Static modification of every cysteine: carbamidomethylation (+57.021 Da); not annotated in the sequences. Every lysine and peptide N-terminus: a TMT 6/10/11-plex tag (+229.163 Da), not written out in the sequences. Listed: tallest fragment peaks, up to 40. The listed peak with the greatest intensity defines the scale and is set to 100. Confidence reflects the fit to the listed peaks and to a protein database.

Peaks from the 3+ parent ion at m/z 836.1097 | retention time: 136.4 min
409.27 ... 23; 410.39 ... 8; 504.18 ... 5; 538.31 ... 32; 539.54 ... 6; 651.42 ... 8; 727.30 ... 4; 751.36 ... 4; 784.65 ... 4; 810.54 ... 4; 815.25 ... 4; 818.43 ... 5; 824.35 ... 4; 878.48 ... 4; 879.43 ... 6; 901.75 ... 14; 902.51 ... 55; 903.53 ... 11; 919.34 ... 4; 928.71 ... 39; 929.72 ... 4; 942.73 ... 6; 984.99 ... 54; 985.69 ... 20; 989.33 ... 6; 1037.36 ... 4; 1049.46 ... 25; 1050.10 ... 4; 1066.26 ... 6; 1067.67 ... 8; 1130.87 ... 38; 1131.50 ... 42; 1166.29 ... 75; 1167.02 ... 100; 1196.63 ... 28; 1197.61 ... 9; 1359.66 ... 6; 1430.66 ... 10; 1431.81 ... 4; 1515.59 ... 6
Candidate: TEEVTIPSTELAQQVIEYAR
Reliability: good, 90%
Also possible: none
Mods: only the fixed ones; Elemental formula: C107[13C]4H181N26[15N]O38; Monoisotopic mass: 2505.3165 Da; Error: -3.7 ppm; Matched intensity: 58%; Bond coverage: 7 of 19; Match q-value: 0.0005; Precursor neutral mass: 2505.307 Da
Annotated peaks: 1167.02 b19 2+, 902.51 b6, 984.99 b16 2+, 1131.50 b18 2+, 928.71 b15 2+, 538.31 y4, 1049.46 b17 2+, 409.27 y3, 903.53 b6 13C, 410.39 y3 13C, 651.42 y5, 815.25 b13 2+, 878.48 y7

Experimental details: Source species: Sparus aurata. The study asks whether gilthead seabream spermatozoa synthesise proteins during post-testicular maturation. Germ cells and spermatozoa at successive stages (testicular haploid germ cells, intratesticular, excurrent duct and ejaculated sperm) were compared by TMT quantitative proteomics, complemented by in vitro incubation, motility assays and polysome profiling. The digesting enzyme was trypsin. Fragmentation method: CID. Fragment m/z values are accurate only to about 0.5.